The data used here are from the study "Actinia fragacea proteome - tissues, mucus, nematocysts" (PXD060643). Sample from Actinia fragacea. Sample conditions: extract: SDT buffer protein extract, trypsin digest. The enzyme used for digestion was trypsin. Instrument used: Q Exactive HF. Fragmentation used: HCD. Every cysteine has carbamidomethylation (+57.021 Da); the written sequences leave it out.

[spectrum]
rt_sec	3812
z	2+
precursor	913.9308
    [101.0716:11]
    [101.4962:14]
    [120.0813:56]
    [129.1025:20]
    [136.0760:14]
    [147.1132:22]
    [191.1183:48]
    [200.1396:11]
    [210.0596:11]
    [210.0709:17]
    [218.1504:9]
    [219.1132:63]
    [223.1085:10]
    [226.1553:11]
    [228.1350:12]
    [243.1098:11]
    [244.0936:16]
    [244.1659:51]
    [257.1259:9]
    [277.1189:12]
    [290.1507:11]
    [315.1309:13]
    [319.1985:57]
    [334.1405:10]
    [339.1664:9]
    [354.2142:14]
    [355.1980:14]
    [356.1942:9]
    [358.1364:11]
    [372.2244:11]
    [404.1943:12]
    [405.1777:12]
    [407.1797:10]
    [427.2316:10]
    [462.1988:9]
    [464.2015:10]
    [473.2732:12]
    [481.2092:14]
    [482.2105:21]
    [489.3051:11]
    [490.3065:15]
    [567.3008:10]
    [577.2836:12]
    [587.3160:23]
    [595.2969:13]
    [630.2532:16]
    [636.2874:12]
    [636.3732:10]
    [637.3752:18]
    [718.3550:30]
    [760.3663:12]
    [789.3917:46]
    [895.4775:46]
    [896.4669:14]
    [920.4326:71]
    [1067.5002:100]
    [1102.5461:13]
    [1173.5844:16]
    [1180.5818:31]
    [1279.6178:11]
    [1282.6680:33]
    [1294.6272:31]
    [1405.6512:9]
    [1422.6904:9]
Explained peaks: y1 at 147.1132, y2 at 244.1659, y3 at 372.2244, y4 at 473.2732, y5 at 587.3160, y6 at 718.3550, y7 at 789.3917, y8 at 920.4326, y9 at 1067.5002, y10 at 1180.5818, y11 at 1294.6272, y12 at 1422.6904, b2 at 219.1132, b3 at 290.1507, b4 at 405.1777, b7 at 760.3663, y1-H2O at 129.1025, y2-H2O at 226.1553, y3-H2O at 354.2142, y3-NH3 at 355.1980, y12-NH3 at 1405.6512, b6-NH3 at 630.2532, a2 at 191.1183, internal NL-CO at 200.1396, internal NL at 228.1350, internal QN at 243.1098, internal DQ at 244.0936, internal ADQ at 315.1309, internal FAD at 334.1405, internal QNL at 356.1942, internal DQN at 358.1364, internal FADQ at 462.1988, imm(Q) at 101.0716, imm(F) at 120.0813
Proposed peptide: AFADQNLFMAMNTQPK
Reliability: 99%
Other contenders: none
Modifications: none | Formula: C80H123N21O24S2 | Calculated monoisotopic mass: 1825.8491 Da | Intensity explained: 64% | Bonds covered: 14 of 15 | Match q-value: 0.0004 | Neutral mass: 1825.847 Da | Order not fixed by the main ion series: A1-F2